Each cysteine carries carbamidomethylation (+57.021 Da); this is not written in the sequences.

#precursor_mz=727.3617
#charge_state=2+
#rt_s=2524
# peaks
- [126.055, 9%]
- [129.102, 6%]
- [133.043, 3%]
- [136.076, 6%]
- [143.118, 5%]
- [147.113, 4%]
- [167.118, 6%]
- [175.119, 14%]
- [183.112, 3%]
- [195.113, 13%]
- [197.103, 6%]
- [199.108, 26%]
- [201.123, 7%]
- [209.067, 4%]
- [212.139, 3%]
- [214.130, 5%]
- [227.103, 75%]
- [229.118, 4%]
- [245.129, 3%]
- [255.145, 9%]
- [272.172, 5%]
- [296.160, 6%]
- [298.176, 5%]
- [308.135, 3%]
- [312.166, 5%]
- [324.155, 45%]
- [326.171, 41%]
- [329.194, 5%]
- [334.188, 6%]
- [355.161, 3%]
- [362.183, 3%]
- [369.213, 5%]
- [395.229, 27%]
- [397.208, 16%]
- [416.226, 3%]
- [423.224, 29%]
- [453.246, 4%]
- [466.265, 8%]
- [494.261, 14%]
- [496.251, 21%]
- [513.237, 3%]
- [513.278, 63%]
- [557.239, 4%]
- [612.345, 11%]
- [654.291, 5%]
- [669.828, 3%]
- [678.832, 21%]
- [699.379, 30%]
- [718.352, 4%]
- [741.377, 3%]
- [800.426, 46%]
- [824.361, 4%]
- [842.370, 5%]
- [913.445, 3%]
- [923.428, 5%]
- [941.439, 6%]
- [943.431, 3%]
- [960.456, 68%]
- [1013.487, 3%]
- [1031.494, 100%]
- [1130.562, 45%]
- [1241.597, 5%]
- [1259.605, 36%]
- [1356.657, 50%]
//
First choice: PPEVACTSVPSGPR
Posterior probability: 99%
Modifications: only the fixed ones
Theoretical neutral mass: 1452.7031 Da
Species: Homo sapiens
Measured neutral mass: 1452.709 Da
Stretches of unproven order: none
Fragment ions:
ion	m/z
y10	1031.494
PE internal	227.103
y9	960.456
y5	513.278
y13	1356.657
y8	800.426
y11	1130.562
b3	324.155
PEV internal	326.171
y12	1259.605
y7	699.379
b4	423.224
a4	395.229
PE-CO internal	199.108
y13^2	678.832
y5-NH3	496.251
PEVA internal	397.208
b5	494.261
y1	175.119
b2	195.113
y6	612.345
y2-NH3	255.145
a5	466.265
EV-CO internal	201.123
a3	296.160
a2	167.118
b9	941.439
y3-NH3	312.166
b9-H2O	923.428
b6	654.291
y2	272.172
y12-H2O	1241.597
y3	329.194
b8	842.370
PEVAC internal	557.239
b8-H2O	824.361
precursor-H2O^2	718.352
EV internal	229.118
y10-H2O	1013.487
a9	913.445
C(cam) immonium	133.043
y4	416.226
y9-NH3	943.431
y13-H2O^2	669.828

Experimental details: The sample was prepared from Homo sapiens. Sample conditions: clinical group: histologically normal; time: fetal; material: brain; extract: basic reversed-phase peptide fractionation; method: basic reversed-phase fractionation, LTQ Orbitrap Elite; fraction: 18. Fragmentation type: HCD.